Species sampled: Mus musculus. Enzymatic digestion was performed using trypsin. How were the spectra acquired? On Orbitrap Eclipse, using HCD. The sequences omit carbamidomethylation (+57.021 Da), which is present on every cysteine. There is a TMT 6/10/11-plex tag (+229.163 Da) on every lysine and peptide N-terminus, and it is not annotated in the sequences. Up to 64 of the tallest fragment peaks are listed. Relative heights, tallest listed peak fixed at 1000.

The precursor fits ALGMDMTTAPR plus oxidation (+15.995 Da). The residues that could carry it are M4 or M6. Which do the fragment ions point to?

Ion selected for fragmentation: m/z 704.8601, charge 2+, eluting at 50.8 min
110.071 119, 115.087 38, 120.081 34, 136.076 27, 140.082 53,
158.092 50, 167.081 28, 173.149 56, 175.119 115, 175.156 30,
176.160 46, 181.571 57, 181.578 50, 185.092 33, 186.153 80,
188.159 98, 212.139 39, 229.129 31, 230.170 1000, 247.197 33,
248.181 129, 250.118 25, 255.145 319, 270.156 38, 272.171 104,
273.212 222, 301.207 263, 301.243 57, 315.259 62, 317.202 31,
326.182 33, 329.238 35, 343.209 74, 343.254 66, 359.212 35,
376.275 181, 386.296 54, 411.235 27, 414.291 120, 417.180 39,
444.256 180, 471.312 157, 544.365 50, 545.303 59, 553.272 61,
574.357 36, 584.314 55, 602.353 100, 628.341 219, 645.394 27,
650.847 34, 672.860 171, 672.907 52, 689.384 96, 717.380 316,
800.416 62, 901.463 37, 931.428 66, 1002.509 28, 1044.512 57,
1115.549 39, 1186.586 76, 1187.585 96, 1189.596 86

Assigned site M6: ALGMDM[+15.9949]TTAPR. Judged by b4 at 602.353 and b5 at 717.380, the fit is to M6 and not to M4.

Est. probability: 99%
Interpreted peaks: 175.119 = y1; 272.171 = y2; 343.209 = y3; 444.256 = y4; 545.303 = y5; 301.207 = b1; 414.291 = b2; 471.312 = b3; 602.353 = b4; 717.380 = b5; 158.092 = y1-NH3; 255.145 = y2-NH3; 326.182 = y3-NH3; 628.341 = y6-CH4SO; 931.428 = y9-CH4SO; 1044.512 = y10-CH4SO; 800.416 = b6-CH4SO; 901.463 = b7-CH4SO; 1002.509 = b8-CH4SO; 273.212 = a1; 386.296 = a2; 574.357 = a4; 689.384 = a5; 672.860 = prec-CH4SO++; 417.180 = int(LGMD); 230.170 = cleaved tag